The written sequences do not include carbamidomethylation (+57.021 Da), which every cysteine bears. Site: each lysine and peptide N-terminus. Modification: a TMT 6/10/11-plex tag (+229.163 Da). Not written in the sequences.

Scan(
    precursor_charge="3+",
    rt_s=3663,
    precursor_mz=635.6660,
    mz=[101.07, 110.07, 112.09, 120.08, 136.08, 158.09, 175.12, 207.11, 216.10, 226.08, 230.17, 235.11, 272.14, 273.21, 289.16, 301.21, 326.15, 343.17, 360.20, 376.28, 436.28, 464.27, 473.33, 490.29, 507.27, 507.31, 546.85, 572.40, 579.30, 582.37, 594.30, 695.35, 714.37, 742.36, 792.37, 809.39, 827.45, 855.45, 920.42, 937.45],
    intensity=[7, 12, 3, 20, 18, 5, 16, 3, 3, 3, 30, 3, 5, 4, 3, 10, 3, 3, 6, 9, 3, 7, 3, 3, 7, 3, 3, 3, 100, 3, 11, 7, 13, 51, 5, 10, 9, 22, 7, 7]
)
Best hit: AYDYLIQNTSFANR - secure
Matched intensity: 90%
Organism: Mus musculus
Observed mass: 1903.976 Da
Residues whose order the peaks leave open: none
Interpreted peaks: 101.07 (imm Q) | 112.09 (imm R-NH3) | 120.08 (imm F) | 136.08 (imm Y) | 158.09 (y1-NH3) | 175.12 (y1) | 207.11 (int(SF-CO)) | 216.10 (int(NT)) | 230.17 (tag ion) | 235.11 (int(SF)) | 272.14 (y2-NH3) | 273.21 (a1) | 289.16 (y2) | 301.21 (b1) | 343.17 (y3-NH3) | 360.20 (y3) | 436.28 (a2) | 464.27 (b2) | 507.27 (y4) | 579.30 (b3) | 594.30 (y5) | 695.35 (y6) | 714.37 (a4) | 742.36 (b4) | 792.37 (y7-NH3) | 809.39 (y7) | 827.45 (a5) | 855.45 (b5) | 920.42 (y8-NH3) | 937.45 (y8)

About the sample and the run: The sample was sourced from Mus musculus. Experimental condition: material: skeletal muscle. Cleavage enzyme: trypsin. Recorded on Q Exactive HF.